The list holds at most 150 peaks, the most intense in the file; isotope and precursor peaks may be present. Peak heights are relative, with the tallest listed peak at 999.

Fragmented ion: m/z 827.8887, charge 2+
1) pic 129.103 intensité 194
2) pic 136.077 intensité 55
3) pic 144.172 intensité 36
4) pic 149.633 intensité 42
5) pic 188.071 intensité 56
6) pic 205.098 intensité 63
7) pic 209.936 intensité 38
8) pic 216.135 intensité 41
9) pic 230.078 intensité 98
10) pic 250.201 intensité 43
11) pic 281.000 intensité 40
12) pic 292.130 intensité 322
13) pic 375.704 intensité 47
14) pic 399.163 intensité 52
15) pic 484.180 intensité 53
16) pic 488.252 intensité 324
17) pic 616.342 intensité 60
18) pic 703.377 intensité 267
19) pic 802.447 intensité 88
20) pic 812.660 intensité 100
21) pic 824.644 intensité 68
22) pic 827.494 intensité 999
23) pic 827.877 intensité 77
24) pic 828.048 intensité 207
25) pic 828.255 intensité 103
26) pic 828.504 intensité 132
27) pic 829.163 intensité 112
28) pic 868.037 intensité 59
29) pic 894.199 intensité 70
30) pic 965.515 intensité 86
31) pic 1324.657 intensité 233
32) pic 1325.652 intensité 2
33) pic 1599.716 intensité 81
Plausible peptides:
1. DGGTGGGSTYVSKPVSW, probability 0.99
Elemental formula: C72H107N19O26
Calculated mass: 1653.7635 Da
Precursor error: -0.4 ppm
Backbone bonds with an ion: 9 of 16
Source protein: Eukaryotic translation initiation factor 4B (EIF4B, P23588)
Residues whose order the peaks leave open: D1-G3, G5-T9, P14-V15
What each peak is: 136.077 [immonium Y], 205.098 [y1], 216.135 [int. SK], 230.078 [b3], 292.130 [y2], 484.180 [b7-H2O], 488.252 [y4], 616.342 [y5], 703.377 [y6], 802.447 [y7], 965.515 [y8], 1324.657 [y13], 1325.652 [y13 isotope]

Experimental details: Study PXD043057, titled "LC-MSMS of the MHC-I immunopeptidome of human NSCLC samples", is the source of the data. Derived from Homo sapiens. Sample conditions: material: lung tumor tissue; clinical group: non-small cell lung carcinoma; extract: MHC class I immunoprecipitation (W6/32), eluted peptides. Proteolytic digestion was not part of the sample preparation. Note that the instrument was orbitrap.